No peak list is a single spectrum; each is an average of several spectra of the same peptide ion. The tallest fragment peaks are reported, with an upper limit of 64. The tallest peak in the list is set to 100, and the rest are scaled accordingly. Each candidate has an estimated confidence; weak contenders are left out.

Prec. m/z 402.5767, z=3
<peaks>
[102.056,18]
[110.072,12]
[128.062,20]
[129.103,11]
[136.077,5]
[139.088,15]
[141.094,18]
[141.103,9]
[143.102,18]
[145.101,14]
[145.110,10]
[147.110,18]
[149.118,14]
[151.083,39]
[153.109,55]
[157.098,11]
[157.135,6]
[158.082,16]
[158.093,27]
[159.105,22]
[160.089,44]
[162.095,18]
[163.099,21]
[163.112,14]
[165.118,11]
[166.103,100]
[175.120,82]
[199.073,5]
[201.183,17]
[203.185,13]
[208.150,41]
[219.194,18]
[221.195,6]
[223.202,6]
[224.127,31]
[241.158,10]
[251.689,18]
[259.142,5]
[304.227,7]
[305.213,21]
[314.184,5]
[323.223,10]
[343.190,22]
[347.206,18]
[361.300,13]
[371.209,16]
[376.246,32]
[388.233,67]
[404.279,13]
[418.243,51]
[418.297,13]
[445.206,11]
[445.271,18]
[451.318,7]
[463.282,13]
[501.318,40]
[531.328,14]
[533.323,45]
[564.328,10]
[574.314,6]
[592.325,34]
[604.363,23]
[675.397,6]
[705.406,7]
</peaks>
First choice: (+304.21)-ASELLGGVR
Probability: 99%
Modified residues: an iTRAQ 8-plex tag on the N-terminus; Monoisotopic mass: 1204.7082 Da; Share of listed intensity explained: 37%; Backbone bonds with an ion: 7 of 8; Protein: Fumarate hydratase class II (fumC, P05042); Residues whose order the peaks leave open: G7-V8
Fragment matches: y1 = 175.120, y3++ = 166.103, y4 = 388.233, y5 = 501.318, b1 = 376.246, b2 = 463.282, b3 = 592.325, b4 = 705.406, y1-NH3 = 158.093, y3-NH3 = 314.184, y4-NH3 = 371.209, b2-H2O = 445.271, b3-H2O = 574.314, a3 = 564.328, immonium E = 102.056, intact tag = 305.213

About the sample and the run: Species of origin: Escherichia coli. The fragments were produced by HCD.